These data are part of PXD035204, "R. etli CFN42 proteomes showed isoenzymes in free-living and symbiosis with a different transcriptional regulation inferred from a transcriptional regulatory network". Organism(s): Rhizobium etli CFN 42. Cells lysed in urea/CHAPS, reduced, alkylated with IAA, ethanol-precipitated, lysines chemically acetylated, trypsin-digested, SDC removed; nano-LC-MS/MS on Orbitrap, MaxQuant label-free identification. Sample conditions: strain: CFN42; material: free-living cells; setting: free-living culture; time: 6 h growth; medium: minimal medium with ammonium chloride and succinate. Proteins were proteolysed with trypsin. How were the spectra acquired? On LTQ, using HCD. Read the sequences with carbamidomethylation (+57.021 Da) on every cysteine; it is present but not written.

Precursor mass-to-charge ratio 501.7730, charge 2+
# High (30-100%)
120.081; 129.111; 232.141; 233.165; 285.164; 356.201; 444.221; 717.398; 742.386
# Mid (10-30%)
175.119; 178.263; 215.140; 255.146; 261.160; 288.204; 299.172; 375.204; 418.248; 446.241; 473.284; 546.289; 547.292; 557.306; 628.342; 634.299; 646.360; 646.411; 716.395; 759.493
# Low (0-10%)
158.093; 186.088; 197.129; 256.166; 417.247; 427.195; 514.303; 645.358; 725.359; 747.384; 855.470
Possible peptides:
  FLNAIPDGR: high, 99%
Modified residues: none | Molecular formula: C45H71N13O13 | Calculated mass: 1001.5294 Da | Bond coverage: 7 of 8 | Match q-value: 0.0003 | Protein match: 2-deoxyglucose-6-phosphate phosphatase protein (RHE_CH01546, Q2K9Y7) | Protein positions: 98-106 | Protein's organism: Rhizobium etli | Observed mass: 1001.531 Da | Order not fixed by the main ion series: P6-D7
Explained peaks:
120.081	immonium F
158.093	y1-NH3
175.119	y1
186.088	int. NA
232.141	y2
233.165	a2
261.160	b2
299.172	int. LNA
375.204	b3
418.248	a4
427.195	y4-NH3
444.221	y4
446.241	b4
557.306	y5
628.342	y6
725.359	y7-NH3
742.386	y7
855.470	y8